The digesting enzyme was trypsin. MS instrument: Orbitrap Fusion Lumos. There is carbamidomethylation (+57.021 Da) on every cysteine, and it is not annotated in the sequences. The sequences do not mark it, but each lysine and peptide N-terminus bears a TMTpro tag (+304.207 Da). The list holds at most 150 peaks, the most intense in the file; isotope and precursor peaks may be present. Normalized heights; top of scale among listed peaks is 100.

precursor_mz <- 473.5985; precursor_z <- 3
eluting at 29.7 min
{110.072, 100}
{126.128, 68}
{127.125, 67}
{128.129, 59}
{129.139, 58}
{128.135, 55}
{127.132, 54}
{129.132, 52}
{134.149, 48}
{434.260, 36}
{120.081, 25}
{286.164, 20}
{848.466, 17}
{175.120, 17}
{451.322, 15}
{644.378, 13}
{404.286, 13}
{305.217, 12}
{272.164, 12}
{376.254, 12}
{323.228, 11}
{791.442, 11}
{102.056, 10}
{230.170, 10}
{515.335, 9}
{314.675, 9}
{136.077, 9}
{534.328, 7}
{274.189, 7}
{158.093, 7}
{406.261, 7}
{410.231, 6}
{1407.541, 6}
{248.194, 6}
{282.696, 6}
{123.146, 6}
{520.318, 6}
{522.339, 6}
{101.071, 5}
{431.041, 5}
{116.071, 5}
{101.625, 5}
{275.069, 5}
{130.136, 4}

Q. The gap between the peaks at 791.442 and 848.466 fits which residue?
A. A gap of 57.024 fits glycine (G), residue mass 57.021.

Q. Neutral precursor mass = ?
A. Result 1417.774 Da; calc: (m/z − 1.00728) × 3.

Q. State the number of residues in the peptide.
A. 9 residues in total.

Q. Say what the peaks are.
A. 175.120 y1 | 515.335 y4 | 644.378 y5 | 791.442 y6 | 848.466 y7 | 434.260 b1 | 286.164 b2^2+ | 314.675 b3^2+ | 158.093 y1-NH3 | 406.261 a1 | 101.071 immonium Q | 102.056 immonium E | 110.072 immonium H | 120.081 immonium F | 305.217 cleaved tag | 126.128 reporter ion | 127.125 reporter ion | 127.132 reporter ion | 128.129 reporter ion | 128.135 reporter ion | 129.132 reporter ion | 129.139 reporter ion | 130.136 reporter ion | 134.149 reporter ion

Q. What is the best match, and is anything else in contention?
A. EHGFEVQLR (near certain)

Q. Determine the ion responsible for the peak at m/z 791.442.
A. m/z 791.442: y6, the last 6 residues (FEVQLR), charge 1+.

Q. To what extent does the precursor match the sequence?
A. Theory gives m/z 473.5952; the error is then +6.9 ppm.

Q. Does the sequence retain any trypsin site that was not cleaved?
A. It has none.

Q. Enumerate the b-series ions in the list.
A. b1, b2 and b3.